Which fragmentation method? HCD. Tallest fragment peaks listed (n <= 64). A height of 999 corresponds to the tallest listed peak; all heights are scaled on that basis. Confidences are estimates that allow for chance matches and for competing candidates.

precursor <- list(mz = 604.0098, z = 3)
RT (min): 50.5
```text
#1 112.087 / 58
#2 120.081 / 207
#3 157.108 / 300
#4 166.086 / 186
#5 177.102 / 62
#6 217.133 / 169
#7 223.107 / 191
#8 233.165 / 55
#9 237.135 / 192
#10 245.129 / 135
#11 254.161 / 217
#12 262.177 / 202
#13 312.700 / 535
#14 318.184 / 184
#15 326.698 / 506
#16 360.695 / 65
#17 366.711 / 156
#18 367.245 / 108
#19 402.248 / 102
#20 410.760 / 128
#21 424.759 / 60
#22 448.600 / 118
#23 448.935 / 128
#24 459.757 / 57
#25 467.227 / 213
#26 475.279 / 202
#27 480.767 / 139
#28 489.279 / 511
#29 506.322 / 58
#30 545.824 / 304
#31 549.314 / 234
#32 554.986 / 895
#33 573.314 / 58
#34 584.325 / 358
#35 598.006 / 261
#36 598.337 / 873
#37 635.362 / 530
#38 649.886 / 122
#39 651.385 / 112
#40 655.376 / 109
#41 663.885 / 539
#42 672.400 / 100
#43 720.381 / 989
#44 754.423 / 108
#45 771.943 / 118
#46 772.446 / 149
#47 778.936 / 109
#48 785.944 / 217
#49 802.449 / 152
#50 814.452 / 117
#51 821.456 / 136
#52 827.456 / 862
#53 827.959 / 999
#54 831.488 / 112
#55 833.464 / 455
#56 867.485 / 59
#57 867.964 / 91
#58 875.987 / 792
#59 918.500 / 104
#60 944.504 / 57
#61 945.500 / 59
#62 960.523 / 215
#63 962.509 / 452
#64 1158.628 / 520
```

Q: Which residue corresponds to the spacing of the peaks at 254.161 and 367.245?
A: It works out to 113.084, which fits leucine or isoleucine (L/I) (residue mass 113.084).

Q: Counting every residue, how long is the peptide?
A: The peptide has 15 residues.

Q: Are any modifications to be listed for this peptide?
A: Nope.

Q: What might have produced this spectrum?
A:
1. RPLREPVEIPRPFGF (0.99)

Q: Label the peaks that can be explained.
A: 112.087 (R-NH3 immonium) | 120.081 (F immonium) | 166.086 (y1) | 217.133 (internal PF-CO) | 223.107 (y2) | 237.135 (b2-NH3) | 245.129 (internal PF) | 254.161 (b2) | 262.177 (b4++) | 318.184 (b5-NH3++) | 326.698 (b5++) | 360.695 (y6++) | 366.711 (b6-NH3++) | 367.245 (b3) | 424.759 (b7++) | 467.227 (y4) | 480.767 (b8-NH3++) | 489.279 (b8++) | 506.322 (b4-NH3) | 545.824 (b9++) | 598.006 (precursor-H2O+++) | 598.337 (precursor-NH3+++) | 635.362 (b5-NH3) | 663.885 (b11-NH3++) | 672.400 (b11++) | 720.381 (y6) | 778.936 (y13++) | 785.944 (b13-NH3++) | 814.452 (b14-NH3++) | 827.456 (y14++) | 827.959 (y14++ iso1) | 831.488 (b7-NH3) | 833.464 (y7) | 944.504 (y8-H2O) | 945.500 (y8-H2O iso1) | 960.523 (b8-NH3) | 962.509 (y8) | 1158.628 (y10)

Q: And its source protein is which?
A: Testis-specific Y-encoded-like protein 1 (TSPYL1, Q9H0U9), residues 420 to 434.

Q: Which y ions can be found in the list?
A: y1, y2, y4, y6, y7, y8, y10, y13 and y14.

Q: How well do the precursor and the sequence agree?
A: Calculated m/z: 604.0089; error: +1.4 ppm.

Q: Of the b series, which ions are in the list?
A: b2, b3, b4, b5, b7, b8, b9 and b11.